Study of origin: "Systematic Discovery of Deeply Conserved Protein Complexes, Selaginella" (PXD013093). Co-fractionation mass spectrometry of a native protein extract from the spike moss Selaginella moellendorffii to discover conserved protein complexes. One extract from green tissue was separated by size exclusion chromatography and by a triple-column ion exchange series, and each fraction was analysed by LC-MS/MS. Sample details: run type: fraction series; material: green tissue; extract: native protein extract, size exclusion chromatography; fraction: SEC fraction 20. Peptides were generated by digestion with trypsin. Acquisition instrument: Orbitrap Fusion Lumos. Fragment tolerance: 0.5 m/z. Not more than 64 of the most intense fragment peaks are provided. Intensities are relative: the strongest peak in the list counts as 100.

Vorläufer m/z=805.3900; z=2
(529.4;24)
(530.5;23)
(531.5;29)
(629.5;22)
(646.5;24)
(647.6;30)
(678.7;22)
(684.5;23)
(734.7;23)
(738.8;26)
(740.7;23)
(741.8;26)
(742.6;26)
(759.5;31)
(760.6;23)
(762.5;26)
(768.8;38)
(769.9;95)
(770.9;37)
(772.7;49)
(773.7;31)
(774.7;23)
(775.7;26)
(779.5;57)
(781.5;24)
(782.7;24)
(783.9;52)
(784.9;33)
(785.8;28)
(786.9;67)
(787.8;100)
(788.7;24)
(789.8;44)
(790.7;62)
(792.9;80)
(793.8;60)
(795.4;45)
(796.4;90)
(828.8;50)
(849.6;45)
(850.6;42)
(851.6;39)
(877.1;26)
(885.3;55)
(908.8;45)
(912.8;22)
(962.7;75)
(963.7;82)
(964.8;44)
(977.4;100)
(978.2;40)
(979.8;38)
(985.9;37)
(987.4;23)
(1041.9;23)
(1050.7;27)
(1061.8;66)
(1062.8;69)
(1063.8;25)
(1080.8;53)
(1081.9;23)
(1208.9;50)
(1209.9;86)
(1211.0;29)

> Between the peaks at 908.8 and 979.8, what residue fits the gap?
The match is alanine (A): gap 71.0, residue mass 71.0.

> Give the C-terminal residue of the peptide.
R, that is, arginine.

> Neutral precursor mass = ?
Multiplying (m/z − 1.00728) by 2 gives a neutral mass of 1608.765 Da.

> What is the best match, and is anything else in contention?
* VEDGETAETFIVSGR: almost certain, 99%

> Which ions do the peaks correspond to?
ion	m/z
y5	531.5
y6 +F	678.7
y7 +T	779.5
y8 +E	908.8
y9 +A	979.8
y10 +T	1080.8
y11 +E	1209.9
y7-NH3	762.5
b7-H2O	684.5
precursor-H2O(2+)	796.4
y10 M+1	1081.9
y11 M+1	1211.0

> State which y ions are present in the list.
y5, y6, y7, y8, y9, y10 and y11.